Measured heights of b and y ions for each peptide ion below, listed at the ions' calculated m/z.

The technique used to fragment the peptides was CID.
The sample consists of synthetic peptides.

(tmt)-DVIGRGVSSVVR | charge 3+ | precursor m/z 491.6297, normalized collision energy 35
175.119 200 y1
274.187 30 y2
345.197 230 b1
373.256 40 y3
385.740 320 b5++
414.250 40 b6++
430.259 20 y8++
444.266 180 b2
458.770 50 y9++
460.288 100 y4
463.785 30 b7++
507.301 20 b8++
515.312 60 y10++
547.320 350 y5
550.817 380 b9++
557.350 200 b3
564.846 519 y11++
600.351 999 b10++
614.371 100 b4
646.388 60 y6
649.885 879 b11++
703.410 340 y7
1100.626 20 b9
1199.695 30 b10

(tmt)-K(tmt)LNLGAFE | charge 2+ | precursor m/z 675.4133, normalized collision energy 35
295.129 50 y2
464.323 160 b4++
492.834 649 b5++
528.352 999 b6++
536.271 10 y5
587.428 350 b1
601.887 629 b7++
700.512 40 b2
814.555 90 b3
927.639 50 b4
984.661 50 b5
1055.698 110 b6

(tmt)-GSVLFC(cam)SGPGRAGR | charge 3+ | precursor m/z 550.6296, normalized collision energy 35
175.119 80 y1
230.143 110 y4++
232.140 30 y2
258.654 20 y5++
287.192 40 b1
303.178 90 y3
307.180 60 y6++
335.691 100 y7++
374.224 80 b2
379.207 150 y8++
459.279 140 y4
473.292 370 b3
516.300 60 y5
532.756 130 y10++
586.376 999 b4
589.298 100 y11++
613.353 70 y6
638.833 30 y12++
670.374 110 y7
674.356 170 b11++
682.349 190 y13++
709.874 130 b12++
733.445 470 b5
738.385 559 b13++
757.406 70 y8
893.475 70 b6
917.437 30 y9
980.507 50 b7
1037.529 50 b8
1064.505 10 y10
1191.603 10 b10

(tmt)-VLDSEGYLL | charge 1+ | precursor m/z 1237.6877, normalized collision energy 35
442.323 50 b2
557.350 440 b3
644.382 80 b4
773.424 250 b5
830.446 240 b6
909.456 10 y8
993.509 959 b7
1106.593 999 b8

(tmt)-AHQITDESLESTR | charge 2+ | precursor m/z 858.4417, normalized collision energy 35
276.167 20 y2
301.207 150 b1
346.682 10 y6++
363.199 170 y3
438.266 230 b2
448.245 60 b6++
492.241 40 y4
512.767 30 b7++
556.283 20 b8++
566.325 340 b3
605.325 60 y5
612.825 20 b9++
639.812 10 y11++
677.346 70 b10++
679.409 280 b4
692.357 340 y6
708.342 160 y12++
720.862 20 b11++
771.386 20 b12++
780.457 160 b5
821.400 999 y7
895.484 879 b6
936.427 140 y8
1024.526 260 b7
1037.475 360 y9
1111.558 60 b8
1150.559 420 y10
1224.642 50 b9
1278.617 200 y11
1353.685 270 b10
1415.676 310 y12
1440.717 20 b11
1541.765 50 b12